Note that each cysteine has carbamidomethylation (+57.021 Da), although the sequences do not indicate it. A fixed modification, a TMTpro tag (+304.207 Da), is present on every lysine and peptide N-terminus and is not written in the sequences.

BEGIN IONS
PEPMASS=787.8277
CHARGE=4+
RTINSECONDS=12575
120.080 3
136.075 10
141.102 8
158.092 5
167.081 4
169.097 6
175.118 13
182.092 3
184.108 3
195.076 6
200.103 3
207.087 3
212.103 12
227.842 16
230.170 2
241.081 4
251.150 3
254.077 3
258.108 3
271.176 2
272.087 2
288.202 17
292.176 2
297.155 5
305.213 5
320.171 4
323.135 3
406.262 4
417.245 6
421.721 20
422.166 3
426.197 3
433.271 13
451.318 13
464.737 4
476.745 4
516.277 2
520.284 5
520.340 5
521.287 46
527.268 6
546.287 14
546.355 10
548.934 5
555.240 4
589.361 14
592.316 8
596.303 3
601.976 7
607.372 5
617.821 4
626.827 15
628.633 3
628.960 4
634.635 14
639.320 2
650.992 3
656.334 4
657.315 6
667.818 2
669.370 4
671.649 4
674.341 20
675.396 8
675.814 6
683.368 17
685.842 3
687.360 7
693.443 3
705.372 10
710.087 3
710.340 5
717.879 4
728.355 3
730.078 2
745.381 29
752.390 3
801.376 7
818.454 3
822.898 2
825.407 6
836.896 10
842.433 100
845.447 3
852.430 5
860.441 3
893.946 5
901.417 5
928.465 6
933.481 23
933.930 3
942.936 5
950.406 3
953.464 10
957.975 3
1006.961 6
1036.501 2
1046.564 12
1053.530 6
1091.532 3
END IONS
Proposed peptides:
1) TDPSLDLHS(ph)LS(ph)S(ph)AET(ph)QPAQEELR [98%]
Calculated monoisotopic mass: 3147.2814 Da; Precursor mass error: +0.1 ppm; Backbone bonds with an ion: 15 of 22; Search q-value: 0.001; Protein: Protein 4.1 (EPB41, P11171); Position in protein: 141-163; Species: Homo sapiens; Precursor neutral mass: 3147.282 Da; Order taken from the database: P3-S4, L10-Q16
Peaks accounted for:
- 141.102: PA-CO internal
- 158.092: y1-NH3
- 169.097: PA internal
- 175.118: y1
- 200.103: AQ internal
- 251.150: LH internal
- 258.108: QE internal
- 271.176: y2-NH3
- 288.202: y2
- 297.155: QPA internal
- 305.213: intact tag
- 406.262: b1
- 417.245: y3
- 421.721: y7++
- 426.197: PAQE internal
- 476.745: y8-H2O++
- 521.287: b2
- 527.268: y9-H3PO4++
- 546.287: y4
- 555.240: PAQEE internal
- 592.316: b8++
- 626.827: b9-H3PO4++
- 656.334: y5-H2O
- 657.315: y5-NH3
- 674.341: y5
- 675.814: b9++
- 683.368: b10-H3PO4++
- 687.360: b4-H2O
- 705.372: b4
- 728.355: y6-NH3
- 745.381: y6
- 818.454: b5
- 825.407: y7-NH3
- 842.433: y7
- 933.481: b6
- 950.406: b14-H3PO4++
- 953.464: y8-NH3
- 1046.564: b7
- 1053.530: y9-H3PO4

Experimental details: Species of origin: Homo sapiens. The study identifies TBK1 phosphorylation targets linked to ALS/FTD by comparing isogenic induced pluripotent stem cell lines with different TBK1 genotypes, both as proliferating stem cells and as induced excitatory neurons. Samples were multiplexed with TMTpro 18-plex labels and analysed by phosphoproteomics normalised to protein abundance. Recorded for this sample: method: TMTpro 18-plex, Orbitrap HCD MS2. Cleaved with trypsin. Dissociation method: HCD.